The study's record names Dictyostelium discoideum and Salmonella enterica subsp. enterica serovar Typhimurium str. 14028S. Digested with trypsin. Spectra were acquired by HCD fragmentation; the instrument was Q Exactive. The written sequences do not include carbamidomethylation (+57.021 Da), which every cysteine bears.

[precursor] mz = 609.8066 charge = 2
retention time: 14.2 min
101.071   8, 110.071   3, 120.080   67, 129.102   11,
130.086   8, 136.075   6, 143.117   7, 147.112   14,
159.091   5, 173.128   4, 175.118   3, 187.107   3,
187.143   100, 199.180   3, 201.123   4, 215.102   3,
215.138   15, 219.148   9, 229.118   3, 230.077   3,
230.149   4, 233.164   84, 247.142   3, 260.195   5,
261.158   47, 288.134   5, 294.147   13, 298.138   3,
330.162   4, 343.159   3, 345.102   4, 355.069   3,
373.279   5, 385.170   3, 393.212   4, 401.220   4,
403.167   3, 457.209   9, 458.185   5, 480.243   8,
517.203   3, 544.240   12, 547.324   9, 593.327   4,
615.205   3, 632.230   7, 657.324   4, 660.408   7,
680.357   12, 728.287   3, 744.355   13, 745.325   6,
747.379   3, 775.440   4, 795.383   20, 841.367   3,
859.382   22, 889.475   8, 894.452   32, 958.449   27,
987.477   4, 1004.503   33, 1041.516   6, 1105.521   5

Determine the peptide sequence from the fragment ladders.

Precursor at m/z 609.8066 and 2+, hence neutral mass 1217.599 Da.

y-ion series, C-terminus onward, starting at 19.018 (water plus a proton):
y1 147.112: +128.094 = K
y2 294.147: +147.035 = M(+15.99)
y3 457.209: +163.062 = Y
y4 544.240: +87.031 = S
y5 657.324: +113.084 = L/I
y6 744.355: +87.031 = S
y7 859.382: +115.027 = D
y8 958.449: +99.067 = V
y9 1105.521: +147.072 = F
Subtracting the last y ion from MH+: 113.08 = L/I

Peptide: LFVDSLSYM[+15.9949]K | calculated mass: 1217.600 Da. Caveat: nothing in these steps tells L from I.

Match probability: 0.99
Ions assigned: imm F = 120.080; y1-H2O = 129.102; y1-NH3 = 130.086; imm Y = 136.075; y1 = 147.112; internal SL-CO = 173.128; internal VD-CO = 187.107; internal SL = 201.123; internal VD = 215.102; internal FV-CO = 219.148; y2-CH4SO = 230.149; a2 = 233.164; internal FV = 247.142; b2 = 261.158; y2 = 294.147; y3-CH4SO = 393.212; y3 = 457.209; y4-CH4SO = 480.243; y4 = 544.240; y5-CH4SO = 593.327; y5 = 657.324; y6-CH4SO = 680.357; y6 = 744.355; y7-CH4SO = 795.383; y7-H2O = 841.367; y7 = 859.382; y8-CH4SO = 894.452; y8 = 958.449; y9-CH4SO = 1041.516; y9 = 1105.521